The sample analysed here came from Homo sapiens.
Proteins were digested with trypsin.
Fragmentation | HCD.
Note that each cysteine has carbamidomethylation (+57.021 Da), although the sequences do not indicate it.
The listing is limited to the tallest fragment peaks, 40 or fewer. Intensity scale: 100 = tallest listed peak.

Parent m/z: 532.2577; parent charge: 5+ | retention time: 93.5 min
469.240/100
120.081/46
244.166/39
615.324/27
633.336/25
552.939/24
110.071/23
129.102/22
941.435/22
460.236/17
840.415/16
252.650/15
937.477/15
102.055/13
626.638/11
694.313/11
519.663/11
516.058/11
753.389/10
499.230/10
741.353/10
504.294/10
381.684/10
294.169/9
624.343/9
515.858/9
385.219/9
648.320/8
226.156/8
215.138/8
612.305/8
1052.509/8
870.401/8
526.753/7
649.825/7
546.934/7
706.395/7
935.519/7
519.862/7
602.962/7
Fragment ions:
244.166 → y2
624.343 → y5
753.389 → y6
840.415 → y7
937.477 → y8
469.240 → y8(2+)
1052.509 → y9
526.753 → y9(2+)
649.825 → y11(2+)
602.962 → y15(3+)
626.638 → y16(3+)
385.219 → b3
633.336 → b5
129.102 → y1-H2O
226.156 → y2-H2O
460.236 → y8-H2O(2+)
120.081 → b2-NH3(2+)
615.324 → b5-H2O
381.684 → b6-H2O(2+)
499.230 → int. HFVD
694.313 → int. PSEKDH
102.055 → imm(E)
110.071 → imm(H)
Candidates:
* VREFTM[+15.9949]AEIEHFVDPSEKDHPK | 99%
Modified residues: oxidation on M6; Elemental formula: C117H177N31O38S; Monoisotopic mass: 2656.2592 Da; Precursor mass error: -2.6 ppm; Intensity explained: 72%; From protein: Glycine--tRNA ligase (GARS1, P41250); Location: 343-364; Organism: Homo sapiens